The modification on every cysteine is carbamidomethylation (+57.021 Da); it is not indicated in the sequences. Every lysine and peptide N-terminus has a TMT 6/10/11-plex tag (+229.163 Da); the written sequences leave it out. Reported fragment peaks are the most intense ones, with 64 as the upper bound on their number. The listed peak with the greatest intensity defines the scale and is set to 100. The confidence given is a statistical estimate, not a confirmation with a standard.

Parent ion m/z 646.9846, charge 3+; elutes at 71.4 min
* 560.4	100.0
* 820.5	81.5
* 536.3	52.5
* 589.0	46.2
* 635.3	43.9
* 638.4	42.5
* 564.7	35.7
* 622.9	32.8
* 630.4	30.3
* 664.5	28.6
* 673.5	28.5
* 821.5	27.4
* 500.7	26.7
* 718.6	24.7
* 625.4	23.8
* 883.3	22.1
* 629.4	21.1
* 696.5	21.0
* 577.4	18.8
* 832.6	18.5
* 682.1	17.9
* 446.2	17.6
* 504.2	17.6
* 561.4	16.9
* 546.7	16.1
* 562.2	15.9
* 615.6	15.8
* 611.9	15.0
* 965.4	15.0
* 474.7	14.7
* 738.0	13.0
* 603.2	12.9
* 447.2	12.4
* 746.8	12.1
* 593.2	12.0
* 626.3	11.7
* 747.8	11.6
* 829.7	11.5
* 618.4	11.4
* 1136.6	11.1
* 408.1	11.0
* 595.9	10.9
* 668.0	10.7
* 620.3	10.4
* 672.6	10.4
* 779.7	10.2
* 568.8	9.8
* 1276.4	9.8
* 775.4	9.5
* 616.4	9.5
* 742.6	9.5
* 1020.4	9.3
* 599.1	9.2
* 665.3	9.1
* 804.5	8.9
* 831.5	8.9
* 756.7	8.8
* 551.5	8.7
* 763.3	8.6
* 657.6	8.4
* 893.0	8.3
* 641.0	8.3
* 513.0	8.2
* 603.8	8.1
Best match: QEQMCNVGVSMGLTR
Confidence in the match: 99%
Not ruled out: none found
Molecular formula: C75[13C]4H136N23[15N]O26S3 | Monoisotopic mass: 1937.9324 Da | Mass error: -0.2 ppm | Matched intensity: 38% | Backbone bonds with an ion: 9 of 14 | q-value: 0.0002 | Protein match: Guanine nucleotide-binding protein-like 3 (GNL3, Q9BVP2) | Protein positions: 276-290 | Order not fixed by the main ion series: Q1-Q3, M4-N6, G12-L13
Interpreted peaks:
* 560.4	100.0 (b7^2+)
* 820.5	81.5 (y8)
* 536.3	52.5 (?)
* 589.0	46.2 (b8^2+)
* 635.3	43.9 (?)
* 638.4	42.5 (b9^2+)
* 564.7	35.7 (?)
* 622.9	32.8 (?)
* 630.4	30.3 (?)
* 664.5	28.6 (y6)
* 673.5	28.5 (?)
* 821.5	27.4 (y8 isotope)
* 500.7	26.7 (?)
* 718.6	24.7 (?)
* 625.4	23.8 (?)
* 883.3	22.1 (b14^2+)
* 629.4	21.1 (?)
* 696.5	21.0 (?)
* 577.4	18.8 (y5)
* 832.6	18.5 (b13^2+)
* 682.1	17.9 (b10^2+)
* 446.2	17.6 (y4)
* 504.2	17.6 (?)
* 561.4	16.9 (?)
* 546.7	16.1 (?)
* 562.2	15.9 (?)
* 615.6	15.8 (b3)
* 611.9	15.0 (?)
* 965.4	15.0 (?)
* 474.7	14.7 (?)
* 738.0	13.0 (?)
* 603.2	12.9 (?)
* 447.2	12.4 (?)
* 746.8	12.1 (?)
* 593.2	12.0 (?)
* 626.3	11.7 (?)
* 747.8	11.6 (?)
* 829.7	11.5 (?)
* 618.4	11.4 (?)
* 1136.6	11.1 (?)
* 408.1	11.0 (?)
* 595.9	10.9 (?)
* 668.0	10.7 (?)
* 620.3	10.4 (?)
* 672.6	10.4 (?)
* 779.7	10.2 (?)
* 568.8	9.8 (?)
* 1276.4	9.8 (?)
* 775.4	9.5 (?)
* 616.4	9.5 (?)
* 742.6	9.5 (?)
* 1020.4	9.3 (b6)
* 599.1	9.2 (?)
* 665.3	9.1 (y6 isotope)
* 804.5	8.9 (?)
* 831.5	8.9 (?)
* 756.7	8.8 (?)
* 551.5	8.7 (?)
* 763.3	8.6 (y7)
* 657.6	8.4 (?)
* 893.0	8.3 (?)
* 641.0	8.3 (?)
* 513.0	8.2 (?)
* 603.8	8.1 (?)

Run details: Material from Homo sapiens was analysed. The sample: fraction: 5. Digestion: trypsin. Fragmentation was carried out by CID, with Orbitrap Fusion Lumos as the instrument. Fragment m/z values are accurate only to about 0.5.